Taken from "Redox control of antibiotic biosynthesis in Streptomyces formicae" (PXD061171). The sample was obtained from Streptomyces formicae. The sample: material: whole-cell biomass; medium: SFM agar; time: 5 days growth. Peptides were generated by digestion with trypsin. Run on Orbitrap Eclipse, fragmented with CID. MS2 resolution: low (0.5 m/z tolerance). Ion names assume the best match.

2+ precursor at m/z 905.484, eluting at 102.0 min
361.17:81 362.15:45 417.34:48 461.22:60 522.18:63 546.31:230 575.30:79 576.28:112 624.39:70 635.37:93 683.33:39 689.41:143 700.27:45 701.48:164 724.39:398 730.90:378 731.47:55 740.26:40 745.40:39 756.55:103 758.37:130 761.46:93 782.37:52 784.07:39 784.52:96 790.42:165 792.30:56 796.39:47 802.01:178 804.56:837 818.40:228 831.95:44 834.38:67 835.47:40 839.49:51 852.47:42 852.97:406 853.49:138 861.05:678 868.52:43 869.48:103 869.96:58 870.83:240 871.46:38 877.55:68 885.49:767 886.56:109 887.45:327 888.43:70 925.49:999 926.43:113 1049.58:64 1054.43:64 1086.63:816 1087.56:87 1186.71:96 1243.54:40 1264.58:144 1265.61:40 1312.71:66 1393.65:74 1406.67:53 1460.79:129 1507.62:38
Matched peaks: 724.39 -> y6, 1049.58 -> y9 +PDL, 761.46 -> b4, 1086.63 -> b7 +PDL, 1460.79 -> b10 +PNY, 1087.56 -> b7 13C
Possible peptides:
- (+304.21)-LVEDPDLPNYFLA (confidence 0.50)
Observed mass: 1808.953 Da